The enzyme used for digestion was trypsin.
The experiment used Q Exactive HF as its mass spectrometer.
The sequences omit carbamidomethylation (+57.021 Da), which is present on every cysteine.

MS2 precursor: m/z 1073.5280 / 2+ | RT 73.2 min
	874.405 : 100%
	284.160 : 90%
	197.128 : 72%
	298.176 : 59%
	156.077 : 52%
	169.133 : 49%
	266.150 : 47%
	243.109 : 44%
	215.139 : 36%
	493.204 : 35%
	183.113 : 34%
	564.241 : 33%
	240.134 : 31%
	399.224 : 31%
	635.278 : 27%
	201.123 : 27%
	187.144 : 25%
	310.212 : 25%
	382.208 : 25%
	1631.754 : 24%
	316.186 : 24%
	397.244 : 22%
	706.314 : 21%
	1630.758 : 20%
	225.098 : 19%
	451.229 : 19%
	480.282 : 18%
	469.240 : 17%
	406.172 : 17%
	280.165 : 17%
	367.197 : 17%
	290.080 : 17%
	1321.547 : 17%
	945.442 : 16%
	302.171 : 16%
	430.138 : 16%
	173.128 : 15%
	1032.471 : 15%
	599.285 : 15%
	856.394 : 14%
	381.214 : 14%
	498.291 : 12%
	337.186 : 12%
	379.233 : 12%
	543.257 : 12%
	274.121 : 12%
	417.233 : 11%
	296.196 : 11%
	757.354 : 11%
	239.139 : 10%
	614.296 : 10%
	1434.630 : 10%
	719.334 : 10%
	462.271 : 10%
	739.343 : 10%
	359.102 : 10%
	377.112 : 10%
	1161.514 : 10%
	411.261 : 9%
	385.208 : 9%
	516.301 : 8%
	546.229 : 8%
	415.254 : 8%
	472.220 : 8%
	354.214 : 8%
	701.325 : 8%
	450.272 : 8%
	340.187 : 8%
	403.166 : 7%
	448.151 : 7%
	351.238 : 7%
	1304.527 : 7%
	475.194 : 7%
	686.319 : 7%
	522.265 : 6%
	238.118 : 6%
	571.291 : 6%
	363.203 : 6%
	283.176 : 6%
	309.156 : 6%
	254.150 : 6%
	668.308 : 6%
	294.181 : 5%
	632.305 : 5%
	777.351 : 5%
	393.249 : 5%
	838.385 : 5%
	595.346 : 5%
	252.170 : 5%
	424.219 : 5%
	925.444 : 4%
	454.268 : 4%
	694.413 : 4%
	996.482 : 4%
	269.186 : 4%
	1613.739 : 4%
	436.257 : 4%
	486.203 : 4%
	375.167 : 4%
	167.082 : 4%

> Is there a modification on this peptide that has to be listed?
No modifications to list.

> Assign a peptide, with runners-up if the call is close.
1. VTTLTPVICESAPAAAASYSH: very strong

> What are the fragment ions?
y1 = 156.077 | int(PV-CO) = 169.133 | a2 = 173.128 | b2-H2O = 183.113 | int(TL-CO) = 187.144 | int(PV) = 197.128 | b2 = 201.123 | int(TL) = 215.139 | y2-H2O = 225.098 | int(APA) = 240.134 | y2 = 243.109 | int(IC) = 274.121 | int(TPV-H2O) = 280.165 | b3-H2O = 284.160 | int(CE) = 290.080 | int(TPV) = 298.176 | b3 = 302.171 | int(PVI) = 310.212 | int(TTL) = 316.186 | int(CES-H2O) = 359.102 | int(CES) = 377.112 | int(PAAAA) = 382.208 | b4-H2O = 397.244 | int(ICE) = 403.166 | y3 = 406.172 | int(LTPV) = 411.261 | b4 = 415.254 | int(TTLT) = 417.233 | int(CESA) = 448.151 | int(PAAAAS) = 469.240 | y4-H2O = 475.194 | y4 = 493.204 | b5-H2O = 498.291 | b5 = 516.301 | y5-H2O = 546.229 | y5 = 564.241 | b6-H2O = 595.346 | int(PVICE) = 599.285 | y6 = 635.278 | int(PVICES) = 686.319 | b7-H2O = 694.413 | y7 = 706.314 | y8 = 777.351 | y9-H2O = 856.394 | y9 = 874.405 | y10 = 945.442 | y11 = 1032.471 | y12 = 1161.514 | y13 = 1321.547 | y14 = 1434.630 | y16 = 1630.758 | y16 isotope = 1631.754